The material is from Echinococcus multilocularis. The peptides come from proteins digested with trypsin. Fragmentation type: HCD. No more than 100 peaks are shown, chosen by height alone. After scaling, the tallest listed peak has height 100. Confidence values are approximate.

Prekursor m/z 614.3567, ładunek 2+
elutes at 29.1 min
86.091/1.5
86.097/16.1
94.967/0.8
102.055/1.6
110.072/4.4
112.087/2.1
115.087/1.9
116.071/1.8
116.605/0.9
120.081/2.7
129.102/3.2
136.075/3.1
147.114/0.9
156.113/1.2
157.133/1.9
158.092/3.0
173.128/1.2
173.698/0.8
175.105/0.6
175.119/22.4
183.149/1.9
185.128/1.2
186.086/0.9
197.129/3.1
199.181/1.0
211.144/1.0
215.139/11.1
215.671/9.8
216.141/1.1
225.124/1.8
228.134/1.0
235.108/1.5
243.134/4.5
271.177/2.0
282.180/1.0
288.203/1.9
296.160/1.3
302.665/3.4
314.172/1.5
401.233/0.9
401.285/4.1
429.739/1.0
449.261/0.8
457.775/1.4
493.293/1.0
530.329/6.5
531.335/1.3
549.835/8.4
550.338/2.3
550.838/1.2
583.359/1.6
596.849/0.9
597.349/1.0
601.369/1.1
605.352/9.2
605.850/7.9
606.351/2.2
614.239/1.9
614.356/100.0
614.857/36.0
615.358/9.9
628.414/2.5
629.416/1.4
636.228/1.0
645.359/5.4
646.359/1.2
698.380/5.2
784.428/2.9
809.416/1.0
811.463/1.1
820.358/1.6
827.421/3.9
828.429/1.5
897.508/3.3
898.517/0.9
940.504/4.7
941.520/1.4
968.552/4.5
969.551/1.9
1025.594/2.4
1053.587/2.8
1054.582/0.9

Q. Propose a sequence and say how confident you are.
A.
1) ELALRDELIR, 0.99

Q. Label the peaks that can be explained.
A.
86.10 L/I immonium
102.06 a1+
112.09 R-NH3 immonium
157.13 LA-CO internal
158.09 y1-NH3+
175.12 y1+
185.13 LA internal
215.14 a2+
216.14 a2+ M+1
225.12 b2-H2O+
243.13 b2+
271.18 y2-NH3+
288.20 y2+
296.16 b3-H2O+
314.17 b3+
401.23 y6++
401.29 y3+
449.26 y7-NH3++
457.78 y7++
493.29 y8++
530.33 y4+
531.34 y4+ M+1
549.84 y9++
550.34 y9++ M+1
550.84 y9++ M+2
583.36 b5+
605.35 precursor-H2O++
605.85 precursor-H2O++ M+1
606.35 precursor-H2O++ M+2
614.36 precursor++
614.86 precursor++ M+1
615.36 precursor++ M+2
645.36 y5+
646.36 y5+ M+1
698.38 b6+
784.43 y6-NH3+
809.42 b7-H2O+
827.42 b7+
828.43 b7+ M+1
897.51 y7-NH3+
898.52 y7-NH3+ M+1
940.50 b8+
968.55 y8-NH3+
969.55 y8-NH3+ M+1
1025.59 a9+
1053.59 b9+
1054.58 b9+ M+1

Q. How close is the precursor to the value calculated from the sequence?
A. +0.5 ppm, based on a calculated m/z of 614.3564.